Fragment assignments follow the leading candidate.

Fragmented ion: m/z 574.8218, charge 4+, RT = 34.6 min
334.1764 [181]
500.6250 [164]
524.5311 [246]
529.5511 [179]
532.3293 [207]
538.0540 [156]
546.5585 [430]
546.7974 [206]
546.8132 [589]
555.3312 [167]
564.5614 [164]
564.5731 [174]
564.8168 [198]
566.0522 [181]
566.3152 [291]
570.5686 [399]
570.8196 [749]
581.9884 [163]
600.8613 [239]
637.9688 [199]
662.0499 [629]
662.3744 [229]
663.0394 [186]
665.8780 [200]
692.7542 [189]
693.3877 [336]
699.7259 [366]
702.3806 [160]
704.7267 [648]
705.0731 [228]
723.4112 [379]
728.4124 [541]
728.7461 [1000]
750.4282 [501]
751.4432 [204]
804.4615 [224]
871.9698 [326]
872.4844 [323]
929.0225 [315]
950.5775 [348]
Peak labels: 751.4432: y6, 950.5775: y8 +AK, 532.3293: y9 2+ +L, 600.8613: y10 2+ +H, 750.4282: y13 2+ +GLE, 500.6250: y13 3+, 871.9698: y15 2+ +NE, 662.0499: y17 3+ +KI, 704.7267: y18 3+ +Q, 728.4124: y19 3+ +A, 546.5585: y19 4+, 662.3744: y5-H2O, 570.5686: prec-NH3 4+, 546.8132: y19 4+ isotope, 570.8196: prec-NH3 4+ isotope, 728.7461: y19 3+ isotope
Rank 1: [Acetyl]-AAQKINEGLEHLAKAEKYLK
How sure: 90%
Elemental formula: C103H170N28O31; Calculated monoisotopic mass: 2295.2587 Da; Mass error: -0.3 ppm; Share of listed intensity explained: 57%; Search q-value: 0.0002; Source protein: Gamma-soluble NSF attachment protein (Napg, Q9CWZ7); Residues the ladder does not order: K4-I5, N6-E7, G8-E10, A13-K14, A15-K20

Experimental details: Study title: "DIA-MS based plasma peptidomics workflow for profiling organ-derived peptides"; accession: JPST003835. The sample was obtained from Mus musculus. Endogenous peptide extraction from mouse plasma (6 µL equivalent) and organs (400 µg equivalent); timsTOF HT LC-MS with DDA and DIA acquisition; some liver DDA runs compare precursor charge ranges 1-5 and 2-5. Sample conditions: material: liver; extract: endogenous peptide extract. These are peptides measured without any protease digest. Analysis was carried out on timsTOF HT.